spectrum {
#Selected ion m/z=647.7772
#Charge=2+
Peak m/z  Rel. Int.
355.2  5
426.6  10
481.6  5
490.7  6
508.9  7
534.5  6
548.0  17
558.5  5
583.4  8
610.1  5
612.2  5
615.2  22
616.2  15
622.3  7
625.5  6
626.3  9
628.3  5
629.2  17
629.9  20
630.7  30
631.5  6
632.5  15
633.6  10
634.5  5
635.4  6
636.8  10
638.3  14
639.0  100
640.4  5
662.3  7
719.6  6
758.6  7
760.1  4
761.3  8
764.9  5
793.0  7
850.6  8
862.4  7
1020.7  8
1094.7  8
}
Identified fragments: 719.6 y6, 850.6 y7, 1094.7 y9, 548.0 y9(2+), 1020.7 b9, 558.5 b5-H2O, 629.2 b6-H2O, 758.6 b7-H2O, 639.0 parent-H2O(2+)
Sequences that fit:
* EADEMAEEDKK, 99%
Chemical formula: C51H83N13O24S | Calculated mass: 1293.5395 Da | Intensity explained: 39% | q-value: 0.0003 | Measured neutral mass: 1293.540 Da

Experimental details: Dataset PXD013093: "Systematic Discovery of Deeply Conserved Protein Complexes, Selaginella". Taxonomy: Selaginella moellendorffii. Digestion: trypsin. What were the spectra measured on? Orbitrap Fusion Lumos. Fragment tolerance: 0.5 m/z.